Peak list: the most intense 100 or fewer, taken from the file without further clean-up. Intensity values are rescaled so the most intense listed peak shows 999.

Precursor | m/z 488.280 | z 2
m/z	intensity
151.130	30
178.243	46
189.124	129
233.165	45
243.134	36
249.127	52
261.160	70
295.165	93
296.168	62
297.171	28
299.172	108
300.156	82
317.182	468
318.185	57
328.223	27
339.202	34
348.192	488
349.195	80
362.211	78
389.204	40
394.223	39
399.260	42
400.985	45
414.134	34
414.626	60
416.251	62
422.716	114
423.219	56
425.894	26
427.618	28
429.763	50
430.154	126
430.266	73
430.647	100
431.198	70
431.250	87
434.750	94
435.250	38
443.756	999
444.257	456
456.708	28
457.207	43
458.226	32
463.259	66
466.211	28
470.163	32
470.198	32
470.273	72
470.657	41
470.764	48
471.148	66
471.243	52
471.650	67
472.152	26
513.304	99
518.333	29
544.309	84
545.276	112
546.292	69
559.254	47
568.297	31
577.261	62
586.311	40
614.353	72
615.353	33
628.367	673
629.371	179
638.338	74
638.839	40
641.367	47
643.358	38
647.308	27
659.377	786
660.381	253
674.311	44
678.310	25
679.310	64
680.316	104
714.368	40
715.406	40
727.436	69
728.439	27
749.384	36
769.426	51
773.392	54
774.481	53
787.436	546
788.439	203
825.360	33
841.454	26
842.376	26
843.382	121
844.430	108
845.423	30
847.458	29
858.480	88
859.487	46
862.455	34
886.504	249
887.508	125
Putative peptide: FLSPTLQVA, 99%
Intensity explained: 48% | Bonds covered: 6 of 8 | Protein: Bcl-2-like protein 15 (BCL2L15, Q5TBC7) | Position in protein: 22-30 | Observed mass: 974.545 Da | Residues whose order the peaks leave open: F1-L2, P4-T5
Fragment ions: 189.124 is y_2, 233.165 is a_2, 261.160 is b_2, 299.172 is y_3-H2O, 300.156 is y_3-NH3, 317.182 is y_3, 318.185 is y_3 isotope, 348.192 is b_3, 349.195 is b_3 isotope, 430.266 is y_4, 513.304 is y_5-H2O, 546.292 is b_5, 628.367 is y_6, 629.371 is y_6 isotope, 641.367 is b_6-H2O, 659.377 is b_6, 660.381 is b_6 isotope, 715.406 is y_7, 769.426 is b_7-H2O, 787.436 is b_7, 788.439 is b_7 isotope, 886.504 is b_8, 887.508 is b_8 isotope

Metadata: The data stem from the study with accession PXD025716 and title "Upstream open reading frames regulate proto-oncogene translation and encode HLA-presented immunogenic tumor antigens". Sampled organism(s): Homo sapiens. The sample: material: CD34-enriched hematopoietic progenitor cells from mobilized blood; clinical group: benign (no hematological malignancy); extract: HLA class I peptides (W6/32 immunoaffinity); method: nano-LC-MS/MS, Orbitrap Fusion Lumos, CID, positive. Peptides analyzed as is, no protease digest. Fragmentation mode: CID.